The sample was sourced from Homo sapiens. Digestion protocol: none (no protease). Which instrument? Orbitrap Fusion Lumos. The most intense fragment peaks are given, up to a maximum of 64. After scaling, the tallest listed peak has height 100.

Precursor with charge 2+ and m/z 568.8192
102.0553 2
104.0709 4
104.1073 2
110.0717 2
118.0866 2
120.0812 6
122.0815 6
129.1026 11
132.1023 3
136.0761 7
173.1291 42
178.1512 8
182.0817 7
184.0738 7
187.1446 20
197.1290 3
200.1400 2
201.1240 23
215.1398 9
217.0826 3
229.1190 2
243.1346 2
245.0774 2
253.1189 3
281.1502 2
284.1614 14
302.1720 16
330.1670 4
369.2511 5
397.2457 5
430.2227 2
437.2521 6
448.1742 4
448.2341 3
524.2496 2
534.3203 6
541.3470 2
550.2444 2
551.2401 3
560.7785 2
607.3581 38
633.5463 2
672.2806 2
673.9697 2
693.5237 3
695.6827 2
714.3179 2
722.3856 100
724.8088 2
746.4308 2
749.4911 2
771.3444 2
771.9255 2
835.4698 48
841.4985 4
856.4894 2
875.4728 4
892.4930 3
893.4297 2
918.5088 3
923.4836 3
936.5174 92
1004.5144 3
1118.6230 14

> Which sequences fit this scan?
SLTIDGIRYV (very strong)

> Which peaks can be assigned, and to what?
722.3856 [y(6)]; 936.5174 [y(8)]; 835.4698 [y(7)]; 173.1291 [a(2)]; 607.3581 [y(5)]; 201.1240 [b(2)]; 187.1446 [LT-CO internal]; 302.1720 [b(3)]; 284.1614 [b(3)-H2O]; 215.1398 [LT internal]; 136.0761 [Imm-Y]; 437.2521 [y(3)]; 397.2457 [b(4)-H2O]; 330.1670 [TID internal]; 918.5088 [y(8)-H2O]; 197.1290 [LT-H2O internal]; 118.0866 [y(1)]; 229.1190 [ID internal]; 281.1502 [y(2)]; 856.4894 [b(8)]

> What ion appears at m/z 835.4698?
For m/z 835.4698, the assignment is y(7): the last 7 residues (IDGIRYV), charge 1+.

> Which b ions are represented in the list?
b2, b3 and b8.

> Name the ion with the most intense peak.
The peak at m/z 722.3856 belongs to y(6), i.e. the last 6 residues (DGIRYV), charge 1+.